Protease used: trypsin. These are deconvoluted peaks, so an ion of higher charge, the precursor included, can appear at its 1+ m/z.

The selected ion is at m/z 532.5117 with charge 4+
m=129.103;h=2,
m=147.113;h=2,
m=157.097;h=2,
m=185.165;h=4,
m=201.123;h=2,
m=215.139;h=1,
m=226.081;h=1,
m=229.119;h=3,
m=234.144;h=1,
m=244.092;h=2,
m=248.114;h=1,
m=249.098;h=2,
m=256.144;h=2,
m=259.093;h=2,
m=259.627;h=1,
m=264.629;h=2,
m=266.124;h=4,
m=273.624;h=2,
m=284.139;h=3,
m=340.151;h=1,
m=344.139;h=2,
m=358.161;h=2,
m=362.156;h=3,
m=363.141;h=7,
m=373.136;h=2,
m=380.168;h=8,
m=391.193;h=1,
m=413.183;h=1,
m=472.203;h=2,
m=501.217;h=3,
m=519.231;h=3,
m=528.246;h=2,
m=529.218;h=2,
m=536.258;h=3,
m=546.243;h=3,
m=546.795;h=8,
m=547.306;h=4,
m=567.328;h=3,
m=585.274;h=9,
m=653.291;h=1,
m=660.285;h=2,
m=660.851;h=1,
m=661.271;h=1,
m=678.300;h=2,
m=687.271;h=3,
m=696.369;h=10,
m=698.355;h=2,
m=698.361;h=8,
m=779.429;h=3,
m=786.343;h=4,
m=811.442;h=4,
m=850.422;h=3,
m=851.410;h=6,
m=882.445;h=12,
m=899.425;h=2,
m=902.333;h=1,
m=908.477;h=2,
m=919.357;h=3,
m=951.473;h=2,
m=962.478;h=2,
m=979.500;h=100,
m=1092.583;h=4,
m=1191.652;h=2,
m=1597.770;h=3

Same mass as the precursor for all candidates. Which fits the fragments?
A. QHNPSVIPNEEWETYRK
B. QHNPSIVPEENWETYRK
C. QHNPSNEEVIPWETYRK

Answer: C (QHNPSNEEVIPWETYRK). Ion types: b and y; matched: 6 for A, 6 for B and 12 for C.

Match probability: 0.99
Annotation: y_1-H2O (129.103) | y_1 (147.113) | internal-EV-CO (201.123) | internal-NE-H2O (226.081) | internal-EV (229.119) | internal-NE (244.092) | b_2-H2O (248.114) | b_2-NH3 (249.098) | internal-PW-CO (256.144) | internal-EE (259.093) | b_2 (266.124) | b_5-H2O++ (273.624) | internal-PW (284.139) | internal-EEV-H2O (340.151) | internal-EEV (358.161) | b_3-H2O (362.156) | b_3-NH3 (363.141) | internal-NEE (373.136) | b_3 (380.168) | internal-PWE (413.183) | internal-NEEV (472.203) | b_5-H2O (546.243) | y_8++ (546.795) | y_4 (567.328) | b_6-H2O (660.285) | y_10++ (660.851) | b_6-NH3 (661.271) | b_6 (678.300) | y_5 (696.369) | y_6 (882.445) | b_8-NH3 (919.357) | y_7-NH3 (962.478) | y_7 (979.500) | y_8 (1092.583) | y_9 (1191.652)